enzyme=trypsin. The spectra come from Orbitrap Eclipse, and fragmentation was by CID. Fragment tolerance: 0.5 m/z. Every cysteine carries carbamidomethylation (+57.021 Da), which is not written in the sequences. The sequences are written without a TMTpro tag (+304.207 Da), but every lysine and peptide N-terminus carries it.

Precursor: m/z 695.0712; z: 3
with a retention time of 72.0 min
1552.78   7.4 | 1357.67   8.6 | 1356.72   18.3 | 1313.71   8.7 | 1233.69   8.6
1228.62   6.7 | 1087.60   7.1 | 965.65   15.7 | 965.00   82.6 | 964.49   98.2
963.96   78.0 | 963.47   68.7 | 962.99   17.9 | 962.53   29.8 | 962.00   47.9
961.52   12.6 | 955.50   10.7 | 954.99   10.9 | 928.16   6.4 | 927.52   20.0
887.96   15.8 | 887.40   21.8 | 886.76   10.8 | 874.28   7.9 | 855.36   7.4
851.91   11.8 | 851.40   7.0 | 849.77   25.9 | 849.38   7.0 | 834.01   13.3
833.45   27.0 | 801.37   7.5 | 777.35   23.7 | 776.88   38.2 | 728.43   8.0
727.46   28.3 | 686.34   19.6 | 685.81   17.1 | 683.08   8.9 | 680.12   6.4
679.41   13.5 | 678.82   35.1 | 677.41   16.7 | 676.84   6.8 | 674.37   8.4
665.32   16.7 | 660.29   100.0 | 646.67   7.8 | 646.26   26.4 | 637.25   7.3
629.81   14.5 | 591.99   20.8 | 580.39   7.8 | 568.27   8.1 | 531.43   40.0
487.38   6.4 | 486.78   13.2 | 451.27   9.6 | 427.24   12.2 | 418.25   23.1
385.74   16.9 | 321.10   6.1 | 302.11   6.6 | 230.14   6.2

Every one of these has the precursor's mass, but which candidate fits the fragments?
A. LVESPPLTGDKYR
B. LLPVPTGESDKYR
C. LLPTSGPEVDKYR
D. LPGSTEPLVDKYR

B - LLPVPTGESDKYR. Per candidate, the matched b and y ions number 7 for A, 12 for B, 10 for C and 5 for D.

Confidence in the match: 0.99
Peaks accounted for: 531.43 [b(2)+]; 776.88 [y(11)++]; 678.82 [y(9)++]; 727.46 [b(4)+]; 833.45 [y(12)++]; 418.25 [b(1)+]; 1356.72 [y(9)+]; 385.74 [y(3)++]; 486.78 [y(5)++]; 954.99 [b(12)++]; 1313.71 [b(10)+]; 1357.67 [y(9)+ 13C]; 1552.78 [y(11)+]; 321.10 [y(2)-NH3+]